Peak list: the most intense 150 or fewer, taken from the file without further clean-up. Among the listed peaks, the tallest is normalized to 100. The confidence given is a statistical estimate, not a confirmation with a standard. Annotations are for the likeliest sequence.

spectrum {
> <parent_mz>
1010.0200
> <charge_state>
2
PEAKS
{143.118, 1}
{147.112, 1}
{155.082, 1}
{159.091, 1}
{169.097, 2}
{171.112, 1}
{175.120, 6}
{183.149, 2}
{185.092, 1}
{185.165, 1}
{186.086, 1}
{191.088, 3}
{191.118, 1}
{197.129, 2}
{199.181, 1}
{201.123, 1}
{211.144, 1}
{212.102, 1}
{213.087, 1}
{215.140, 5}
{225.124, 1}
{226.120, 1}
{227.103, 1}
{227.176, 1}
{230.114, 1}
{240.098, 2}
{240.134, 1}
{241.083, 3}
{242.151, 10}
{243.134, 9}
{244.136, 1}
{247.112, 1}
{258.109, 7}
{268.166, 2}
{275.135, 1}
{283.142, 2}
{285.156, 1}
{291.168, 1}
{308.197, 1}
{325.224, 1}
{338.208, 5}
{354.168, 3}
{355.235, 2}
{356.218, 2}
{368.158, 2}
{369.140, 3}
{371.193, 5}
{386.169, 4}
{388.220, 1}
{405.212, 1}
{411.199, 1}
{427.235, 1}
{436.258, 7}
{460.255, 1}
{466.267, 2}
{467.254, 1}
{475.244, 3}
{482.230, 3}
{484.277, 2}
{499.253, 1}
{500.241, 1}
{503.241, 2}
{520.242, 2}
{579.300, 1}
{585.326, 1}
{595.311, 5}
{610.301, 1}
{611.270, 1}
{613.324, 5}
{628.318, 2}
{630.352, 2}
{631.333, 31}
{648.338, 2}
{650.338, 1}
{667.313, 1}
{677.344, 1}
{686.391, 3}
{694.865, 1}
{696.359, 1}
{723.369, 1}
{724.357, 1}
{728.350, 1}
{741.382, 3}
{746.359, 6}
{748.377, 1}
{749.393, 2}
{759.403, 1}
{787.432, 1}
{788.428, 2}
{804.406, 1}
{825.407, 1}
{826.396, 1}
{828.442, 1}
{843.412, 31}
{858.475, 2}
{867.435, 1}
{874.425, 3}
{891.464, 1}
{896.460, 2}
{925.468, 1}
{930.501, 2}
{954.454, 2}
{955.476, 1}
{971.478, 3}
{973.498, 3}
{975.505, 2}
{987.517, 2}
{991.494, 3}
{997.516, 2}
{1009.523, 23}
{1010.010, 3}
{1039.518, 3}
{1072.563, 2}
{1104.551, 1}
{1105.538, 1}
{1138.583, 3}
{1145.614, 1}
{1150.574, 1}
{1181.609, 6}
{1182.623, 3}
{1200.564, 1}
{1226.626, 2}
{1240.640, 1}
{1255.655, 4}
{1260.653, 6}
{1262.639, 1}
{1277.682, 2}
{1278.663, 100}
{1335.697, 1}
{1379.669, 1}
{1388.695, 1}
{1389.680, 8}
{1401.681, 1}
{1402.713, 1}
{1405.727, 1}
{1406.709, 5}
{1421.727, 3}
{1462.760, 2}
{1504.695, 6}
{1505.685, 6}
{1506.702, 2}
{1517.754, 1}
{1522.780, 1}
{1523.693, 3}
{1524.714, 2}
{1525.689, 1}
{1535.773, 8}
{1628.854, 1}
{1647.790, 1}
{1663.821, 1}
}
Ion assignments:
ion	m/z
y11	1278.663
y7	843.412
y5	631.333
int. LQ	242.151
b2	243.134
y12-NH3	1389.680
y13	1535.773
int. QE	258.109
int. QPPI	436.258
y6	746.359
y10	1181.609
y1	175.120
b3-H2O	338.208
b5-H2O	595.311
y12	1406.709
int. LQE	371.193
a2	215.140
b5	613.324
int. QEQ	386.169
b11-H2O	1255.655
y3	475.244
y8	971.478
b6	741.382
b3	356.218
int. QEQ-H2O	368.158
int. PI-CO	183.149
b4	484.277
int. PPIQPN[+0.9840]	648.338
int. LLQ	355.235
b4-H2O	466.267
int. QE-H2O	240.098
y8-NH3	954.454
int. LQEQ	499.253
int. QP	226.120
int. PN[+0.9840]	213.087
b6-NH3	724.357
b12	1388.695
int. QE-CO	230.114
int. LL	227.176
y7-NH3	826.396
int. PPI	308.197
int. PI	211.144
y13-H2O	1517.754
int. LL-CO	199.181
b2 iso1	244.136
b2-H2O	225.124
b4-NH3	467.254
imm(W)	159.091
y14	1663.821
b6-H2O	723.369
a5	585.326
int. PN[+0.9840]-CO	185.092
Best candidate: ELLQEQPPIQPN[+0.9840]GVWNR - firm
Molecular formula: C90H139N25O28
Theoretical neutral mass: 2018.0221 Da
Precursor error: +1.6 ppm
Protein: L-glutamate gamma-semialdehyde dehydrogenase (rocA1, A0ABY3YXV7)
Residues: 158-174
Neutral mass: 2018.025 Da
Order not fixed by the main ion series: E1-L2, P8-I9, G13-V14, W15-N16

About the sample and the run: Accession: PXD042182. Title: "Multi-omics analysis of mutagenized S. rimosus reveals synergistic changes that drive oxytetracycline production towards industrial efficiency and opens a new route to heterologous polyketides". The sample was taken from Streptomyces rimosus subsp. rimosus. Conditions of this sample: material: cells. The digestion used trypsin. The experiment used Q Exactive HF as its mass spectrometer. Fragments with a clear isotope pattern were recalculated as singly charged ions.